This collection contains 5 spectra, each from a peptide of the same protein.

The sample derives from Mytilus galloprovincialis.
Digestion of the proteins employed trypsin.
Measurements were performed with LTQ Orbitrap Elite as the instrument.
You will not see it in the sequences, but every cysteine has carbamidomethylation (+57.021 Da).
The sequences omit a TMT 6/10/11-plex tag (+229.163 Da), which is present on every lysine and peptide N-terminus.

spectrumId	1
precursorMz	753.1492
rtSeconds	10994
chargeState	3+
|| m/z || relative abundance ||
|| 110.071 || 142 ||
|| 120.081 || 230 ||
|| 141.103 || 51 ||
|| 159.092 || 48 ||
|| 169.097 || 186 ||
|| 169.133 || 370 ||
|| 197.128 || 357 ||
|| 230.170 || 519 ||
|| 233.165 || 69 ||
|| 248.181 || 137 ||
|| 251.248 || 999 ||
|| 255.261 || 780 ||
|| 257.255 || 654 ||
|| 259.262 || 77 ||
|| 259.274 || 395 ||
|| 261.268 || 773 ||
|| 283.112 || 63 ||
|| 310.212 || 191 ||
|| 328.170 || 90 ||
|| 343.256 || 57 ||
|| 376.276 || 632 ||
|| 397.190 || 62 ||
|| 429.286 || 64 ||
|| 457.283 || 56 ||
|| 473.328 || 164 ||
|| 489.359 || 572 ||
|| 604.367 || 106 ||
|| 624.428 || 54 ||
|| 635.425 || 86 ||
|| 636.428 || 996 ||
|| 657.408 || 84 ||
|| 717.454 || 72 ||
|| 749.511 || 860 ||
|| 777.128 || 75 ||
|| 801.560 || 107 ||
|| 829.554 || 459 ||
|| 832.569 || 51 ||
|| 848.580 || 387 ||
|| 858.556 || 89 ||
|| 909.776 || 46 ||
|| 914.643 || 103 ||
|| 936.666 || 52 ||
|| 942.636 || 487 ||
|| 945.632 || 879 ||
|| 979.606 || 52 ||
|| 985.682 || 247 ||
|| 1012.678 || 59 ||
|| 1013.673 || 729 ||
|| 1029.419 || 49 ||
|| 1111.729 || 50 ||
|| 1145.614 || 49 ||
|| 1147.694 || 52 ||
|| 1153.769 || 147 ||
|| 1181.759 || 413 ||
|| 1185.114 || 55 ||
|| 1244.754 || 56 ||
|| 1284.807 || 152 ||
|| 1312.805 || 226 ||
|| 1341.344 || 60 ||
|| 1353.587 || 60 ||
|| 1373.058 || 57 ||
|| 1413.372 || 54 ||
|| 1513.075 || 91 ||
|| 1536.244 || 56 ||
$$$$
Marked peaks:
| m/z | ion |
|---|---|
| 636.428 | y3 |
| 945.632 | y6 |
| 749.511 | y4 |
| 1013.673 | b5 |
| 376.276 | y1 |
| 489.359 | y2 |
| 230.170 | tag ion |
| 942.636 | b4 |
| 829.554 | b3 |
| 1181.759 | b7 |
| 848.580 | y5 |
| 169.133 | PV-CO internal |
| 197.128 | PV internal |
| 985.682 | a5 |
| 120.081 | imm(F) |
| 1312.805 | b8 |
| 310.212 | PVI internal |
| 169.097 | AP internal |
| 1284.807 | a8 |
| 1153.769 | a7 |
| 801.560 | a3 |
| 914.643 | a4 |
| 328.170 | MPV internal |
| 397.190 | PAMP internal |
| 343.256 | b1 |
| 1244.754 | y9 |
| 457.283 | PVIF internal |
| 141.103 | AP-CO internal |
Candidates:
1. LKELAPAMPVIFIK | 99%

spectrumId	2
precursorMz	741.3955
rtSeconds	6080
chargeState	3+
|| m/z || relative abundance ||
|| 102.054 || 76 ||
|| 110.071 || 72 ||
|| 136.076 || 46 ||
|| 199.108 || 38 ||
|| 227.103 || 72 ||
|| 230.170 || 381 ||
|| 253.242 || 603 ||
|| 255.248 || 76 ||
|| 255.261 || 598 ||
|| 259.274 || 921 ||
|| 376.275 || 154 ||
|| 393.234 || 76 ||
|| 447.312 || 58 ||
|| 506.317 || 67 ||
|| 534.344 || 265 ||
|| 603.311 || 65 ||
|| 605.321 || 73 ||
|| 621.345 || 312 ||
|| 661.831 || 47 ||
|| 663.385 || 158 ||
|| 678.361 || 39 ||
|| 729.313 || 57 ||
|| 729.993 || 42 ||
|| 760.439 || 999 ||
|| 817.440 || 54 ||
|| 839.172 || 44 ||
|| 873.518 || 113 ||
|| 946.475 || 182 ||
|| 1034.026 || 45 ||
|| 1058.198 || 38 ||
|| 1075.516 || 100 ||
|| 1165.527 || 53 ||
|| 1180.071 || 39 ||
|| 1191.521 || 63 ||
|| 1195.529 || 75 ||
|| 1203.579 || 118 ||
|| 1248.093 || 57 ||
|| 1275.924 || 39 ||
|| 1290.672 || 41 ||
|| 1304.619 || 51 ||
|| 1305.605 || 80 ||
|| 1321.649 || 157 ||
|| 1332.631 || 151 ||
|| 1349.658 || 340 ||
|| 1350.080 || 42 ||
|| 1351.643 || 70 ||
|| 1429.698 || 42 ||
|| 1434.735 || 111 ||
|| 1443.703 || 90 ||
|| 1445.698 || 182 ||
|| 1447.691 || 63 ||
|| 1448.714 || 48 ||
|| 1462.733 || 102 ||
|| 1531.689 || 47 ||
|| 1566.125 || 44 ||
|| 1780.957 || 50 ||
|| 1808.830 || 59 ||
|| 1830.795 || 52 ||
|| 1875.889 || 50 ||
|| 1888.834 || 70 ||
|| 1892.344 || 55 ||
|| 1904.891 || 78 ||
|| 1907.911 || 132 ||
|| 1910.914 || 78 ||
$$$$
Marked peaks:
| m/z | ion |
|---|---|
| 760.439 | y5 |
| 230.170 | tag ion |
| 1349.658 | b9 |
| 621.345 | b3 |
| 534.344 | y3 |
| 1445.698 | b10-NH3 |
| 946.475 | b6-NH3 |
| 663.385 | y4 |
| 1321.649 | a9 |
| 376.275 | y1 |
| 1332.631 | b9-NH3 |
| 1203.579 | b8-NH3 |
| 873.518 | y6 |
| 1434.735 | a10 |
| 1462.733 | b10 |
| 1075.516 | b7-NH3 |
| 393.234 | b1 |
| 102.054 | imm(E) |
| 227.103 | PE internal |
| 506.317 | b2 |
| 447.312 | y2 |
| 817.440 | b5-NH3 |
| 136.076 | imm(Y) |
| 678.361 | b4 |
| 199.108 | PE-CO internal |
Candidates:
1. YLDGREEQEIPESAK | 99%

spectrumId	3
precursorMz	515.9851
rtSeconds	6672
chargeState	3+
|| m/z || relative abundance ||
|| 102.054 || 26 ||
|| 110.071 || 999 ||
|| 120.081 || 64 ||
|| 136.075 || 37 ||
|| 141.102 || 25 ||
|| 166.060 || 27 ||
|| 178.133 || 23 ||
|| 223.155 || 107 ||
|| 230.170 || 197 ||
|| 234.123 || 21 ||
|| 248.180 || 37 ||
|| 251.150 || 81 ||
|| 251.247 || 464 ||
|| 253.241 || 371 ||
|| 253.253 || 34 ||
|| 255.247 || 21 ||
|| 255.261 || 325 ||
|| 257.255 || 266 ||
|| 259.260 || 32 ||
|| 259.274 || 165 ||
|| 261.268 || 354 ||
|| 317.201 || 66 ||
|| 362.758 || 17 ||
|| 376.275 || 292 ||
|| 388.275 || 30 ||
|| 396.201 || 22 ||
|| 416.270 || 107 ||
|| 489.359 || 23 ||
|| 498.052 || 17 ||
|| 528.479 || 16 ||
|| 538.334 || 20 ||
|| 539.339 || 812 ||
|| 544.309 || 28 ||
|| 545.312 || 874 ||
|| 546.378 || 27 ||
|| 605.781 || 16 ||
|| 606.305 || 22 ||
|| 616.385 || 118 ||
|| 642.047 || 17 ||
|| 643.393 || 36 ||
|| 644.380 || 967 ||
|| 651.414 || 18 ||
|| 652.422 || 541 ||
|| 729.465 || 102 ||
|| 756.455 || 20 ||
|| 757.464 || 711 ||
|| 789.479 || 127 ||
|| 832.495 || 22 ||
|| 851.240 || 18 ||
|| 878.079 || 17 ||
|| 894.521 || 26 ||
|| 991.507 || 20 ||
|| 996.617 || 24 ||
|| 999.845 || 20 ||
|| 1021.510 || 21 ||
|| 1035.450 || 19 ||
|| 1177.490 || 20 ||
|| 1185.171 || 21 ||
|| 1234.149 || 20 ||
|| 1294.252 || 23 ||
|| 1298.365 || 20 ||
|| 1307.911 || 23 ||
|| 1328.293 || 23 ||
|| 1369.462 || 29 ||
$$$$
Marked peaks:
| m/z | ion |
|---|---|
| 110.071 | imm(H) |
| 644.380 | b4 |
| 545.312 | b3 |
| 539.339 | y2 |
| 757.464 | b5 |
| 652.422 | y3 |
| 376.275 | y1 |
| 230.170 | tag ion |
| 789.479 | y4 |
| 616.385 | a4 |
| 223.155 | LH-CO internal |
| 416.270 | b2 |
| 729.465 | a5 |
| 251.150 | LH internal |
| 317.201 | b1 |
| 136.075 | imm(Y) |
| 388.275 | a2 |
| 894.521 | b6 |
| 102.054 | imm(E) |
Candidates:
1. SVEVLHIYK | 99%

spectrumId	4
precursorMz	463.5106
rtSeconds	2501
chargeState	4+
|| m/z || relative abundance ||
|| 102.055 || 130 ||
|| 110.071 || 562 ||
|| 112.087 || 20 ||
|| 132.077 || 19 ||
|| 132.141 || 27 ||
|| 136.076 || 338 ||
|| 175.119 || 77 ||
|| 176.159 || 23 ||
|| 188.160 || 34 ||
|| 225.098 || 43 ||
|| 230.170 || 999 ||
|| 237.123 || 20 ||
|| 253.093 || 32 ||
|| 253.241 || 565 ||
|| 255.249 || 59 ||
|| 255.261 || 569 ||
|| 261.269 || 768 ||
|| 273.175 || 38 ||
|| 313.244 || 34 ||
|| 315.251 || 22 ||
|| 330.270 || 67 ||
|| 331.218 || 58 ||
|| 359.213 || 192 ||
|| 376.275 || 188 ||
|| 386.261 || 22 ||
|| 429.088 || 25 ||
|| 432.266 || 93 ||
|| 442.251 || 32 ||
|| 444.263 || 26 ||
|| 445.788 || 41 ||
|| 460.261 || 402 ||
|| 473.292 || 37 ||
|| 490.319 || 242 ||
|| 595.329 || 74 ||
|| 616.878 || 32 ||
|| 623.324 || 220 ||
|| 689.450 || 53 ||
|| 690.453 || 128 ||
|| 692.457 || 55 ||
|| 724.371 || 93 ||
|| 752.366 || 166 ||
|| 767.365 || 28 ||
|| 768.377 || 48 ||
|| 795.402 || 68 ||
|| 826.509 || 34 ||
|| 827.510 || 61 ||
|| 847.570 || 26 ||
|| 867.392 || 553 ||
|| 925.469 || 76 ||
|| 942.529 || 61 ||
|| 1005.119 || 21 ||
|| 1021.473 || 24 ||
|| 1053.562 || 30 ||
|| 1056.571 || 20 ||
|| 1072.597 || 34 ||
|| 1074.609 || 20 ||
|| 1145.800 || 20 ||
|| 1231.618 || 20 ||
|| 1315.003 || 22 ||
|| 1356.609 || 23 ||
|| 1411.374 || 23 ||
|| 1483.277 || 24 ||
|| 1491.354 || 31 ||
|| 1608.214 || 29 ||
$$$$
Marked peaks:
| m/z | ion |
|---|---|
| 230.170 | tag ion |
| 110.071 | imm(H) |
| 867.392 | b5 |
| 460.261 | b2 |
| 136.076 | imm(Y) |
| 490.319 | y2 |
| 623.324 | b3 |
| 359.213 | b1 |
| 376.275 | y1 |
| 752.366 | b4 |
| 102.055 | imm(E) |
| 724.371 | a4 |
| 432.266 | a2 |
| 595.329 | a3 |
| 331.218 | a1 |
| 225.098 | DH-CO internal |
| 473.292 | y2-NH3 |
| 442.251 | b2-H2O |
| 253.093 | DH internal |
| 847.570 | y3 |
Candidates:
1. ETYEDHKNK | 99%

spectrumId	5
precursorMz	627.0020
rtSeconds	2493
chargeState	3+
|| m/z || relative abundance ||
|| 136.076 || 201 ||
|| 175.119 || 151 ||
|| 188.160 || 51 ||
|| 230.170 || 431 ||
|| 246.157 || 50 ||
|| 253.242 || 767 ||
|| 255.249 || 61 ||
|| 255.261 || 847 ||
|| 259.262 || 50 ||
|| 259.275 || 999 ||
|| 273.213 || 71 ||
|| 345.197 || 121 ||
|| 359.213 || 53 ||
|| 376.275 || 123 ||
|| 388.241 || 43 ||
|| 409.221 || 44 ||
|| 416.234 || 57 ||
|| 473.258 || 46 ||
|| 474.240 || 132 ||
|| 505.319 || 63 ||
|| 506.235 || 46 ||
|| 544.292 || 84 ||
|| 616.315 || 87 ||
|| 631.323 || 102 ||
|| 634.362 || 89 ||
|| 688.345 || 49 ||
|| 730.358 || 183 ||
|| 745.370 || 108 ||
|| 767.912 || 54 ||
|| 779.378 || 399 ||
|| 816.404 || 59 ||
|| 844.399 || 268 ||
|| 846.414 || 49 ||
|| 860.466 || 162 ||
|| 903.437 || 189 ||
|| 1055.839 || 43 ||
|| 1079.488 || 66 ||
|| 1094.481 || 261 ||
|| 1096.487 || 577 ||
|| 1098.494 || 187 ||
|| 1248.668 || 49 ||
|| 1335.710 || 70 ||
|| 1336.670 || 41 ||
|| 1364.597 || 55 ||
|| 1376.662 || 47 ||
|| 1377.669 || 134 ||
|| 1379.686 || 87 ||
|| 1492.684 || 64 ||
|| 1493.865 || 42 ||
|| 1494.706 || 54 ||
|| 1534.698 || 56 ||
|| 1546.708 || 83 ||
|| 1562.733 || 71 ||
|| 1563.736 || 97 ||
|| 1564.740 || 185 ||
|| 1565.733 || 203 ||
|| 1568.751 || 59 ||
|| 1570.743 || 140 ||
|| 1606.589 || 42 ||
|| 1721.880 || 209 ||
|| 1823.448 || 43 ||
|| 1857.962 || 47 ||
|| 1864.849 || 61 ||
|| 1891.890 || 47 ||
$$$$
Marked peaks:
| m/z | ion |
|---|---|
| 230.170 | tag ion |
| 903.437 | b9 |
| 860.466 | y5-NH3 |
| 376.275 | y1 |
| 345.197 | b1 |
| 745.370 | b7 |
| 631.323 | b5 |
| 634.362 | y3 |
| 544.292 | b4 |
| 1335.710 | y11 |
| 505.319 | y2 |
| 416.234 | b2 |
| 767.912 | y14++ |
| 688.345 | b6 |
| 846.414 | b8 |
| 1248.668 | y10 |
| 473.258 | b3 |
| 388.241 | a2 |
Candidates:
1. DAGASGGTGVSREEK | 99%
Further peaks fit a co-eluting peptide: EDAANNYAR [z=2] - y1 175.119, y2 246.157, y3 409.221, b2 474.240, b4 616.315, b5 730.358, y7 779.378, b6 844.399

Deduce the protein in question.
Dynein heavy chain, axonemal (MGAL_10B063050, A0A8B6DPS1).